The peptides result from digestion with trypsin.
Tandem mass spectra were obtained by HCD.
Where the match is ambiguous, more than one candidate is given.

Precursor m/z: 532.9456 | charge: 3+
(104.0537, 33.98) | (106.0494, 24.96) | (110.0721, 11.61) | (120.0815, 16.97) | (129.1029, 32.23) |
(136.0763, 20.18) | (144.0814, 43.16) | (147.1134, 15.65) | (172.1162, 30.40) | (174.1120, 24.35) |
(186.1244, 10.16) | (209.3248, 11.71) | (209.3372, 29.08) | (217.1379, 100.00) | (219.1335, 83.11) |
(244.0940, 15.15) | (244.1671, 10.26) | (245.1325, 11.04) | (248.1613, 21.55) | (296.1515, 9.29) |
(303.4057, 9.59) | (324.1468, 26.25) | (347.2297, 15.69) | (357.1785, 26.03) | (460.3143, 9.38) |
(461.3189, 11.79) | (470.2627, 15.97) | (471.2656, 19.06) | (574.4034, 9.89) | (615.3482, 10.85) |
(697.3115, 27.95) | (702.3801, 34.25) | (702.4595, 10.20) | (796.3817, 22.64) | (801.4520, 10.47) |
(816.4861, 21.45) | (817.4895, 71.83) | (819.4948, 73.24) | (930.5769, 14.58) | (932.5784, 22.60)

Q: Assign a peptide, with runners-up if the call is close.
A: {"HWPFEVVSADGKPK": "99%"}

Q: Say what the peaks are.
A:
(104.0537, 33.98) ? | (106.0494, 24.96) ? | (110.0721, 11.61) imm. H | (120.0815, 16.97) imm. F | (129.1029, 32.23) y1-H2O |
(136.0763, 20.18) ? | (144.0814, 43.16) ? | (147.1134, 15.65) y1 | (172.1162, 30.40) ? | (174.1120, 24.35) ? |
(186.1244, 10.16) ? | (209.3248, 11.71) ? | (209.3372, 29.08) ? | (217.1379, 100.00) ? | (219.1335, 83.11) ? |
(244.0940, 15.15) ? | (244.1671, 10.26) y2 | (245.1325, 11.04) ? | (248.1613, 21.55) ? | (296.1515, 9.29) a2 |
(303.4057, 9.59) ? | (324.1468, 26.25) b2 | (347.2297, 15.69) ? | (357.1785, 26.03) ? | (460.3143, 9.38) ? |
(461.3189, 11.79) ? | (470.2627, 15.97) ? | (471.2656, 19.06) ? | (574.4034, 9.89) ? | (615.3482, 10.85) y6 |
(697.3115, 27.95) b5 | (702.3801, 34.25) y7 | (702.4595, 10.20) ? | (796.3817, 22.64) b6 | (801.4520, 10.47) y8 |
(816.4861, 21.45) ? | (817.4895, 71.83) ? | (819.4948, 73.24) ? | (930.5769, 14.58) ? | (932.5784, 22.60) ?

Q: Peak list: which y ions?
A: y1, y2, y6, y7 and y8.